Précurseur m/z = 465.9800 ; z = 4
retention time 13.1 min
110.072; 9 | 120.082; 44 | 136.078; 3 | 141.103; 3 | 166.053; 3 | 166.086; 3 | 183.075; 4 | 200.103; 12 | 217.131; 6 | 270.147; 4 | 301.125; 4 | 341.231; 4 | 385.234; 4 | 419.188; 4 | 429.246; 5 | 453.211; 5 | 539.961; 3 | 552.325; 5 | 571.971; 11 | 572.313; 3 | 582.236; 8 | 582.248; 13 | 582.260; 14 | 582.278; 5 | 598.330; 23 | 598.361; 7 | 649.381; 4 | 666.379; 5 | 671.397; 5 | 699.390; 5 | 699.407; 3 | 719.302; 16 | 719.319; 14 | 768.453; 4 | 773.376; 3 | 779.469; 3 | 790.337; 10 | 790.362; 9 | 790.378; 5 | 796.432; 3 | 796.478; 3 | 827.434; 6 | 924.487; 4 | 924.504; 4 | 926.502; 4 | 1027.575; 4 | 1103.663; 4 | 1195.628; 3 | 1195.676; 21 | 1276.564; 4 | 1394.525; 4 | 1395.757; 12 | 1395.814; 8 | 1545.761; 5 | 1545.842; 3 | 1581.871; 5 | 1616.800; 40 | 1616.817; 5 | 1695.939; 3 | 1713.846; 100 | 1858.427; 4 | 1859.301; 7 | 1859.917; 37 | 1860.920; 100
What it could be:
1. FPALRPGGFQAHYRDE - 0.99
Elemental formula: C85H121N25O23
Precursor error: -8.5 ppm
Intensity explained: 39%
Bonds covered: 10 of 15
Organism: Homo sapiens
Ion assignments:
ion	m/z
y(3)	419.188
y(4)	582.248
y(5)	719.319
y(6)	790.337
y(11)	1276.564
y(13)	1545.761
y(13)^2+	773.376
y(14)	1616.800
b(4)	429.246
b(8)	796.432
b(15)	1713.846
b(9)-NH3	926.502
a(2)	217.131
immonium H	110.072
immonium F	120.082
immonium Y	136.078

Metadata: Sample species: Homo sapiens. No protease digestion was performed before the peptides were measured. The peptides were measured on TripleTOF 5600.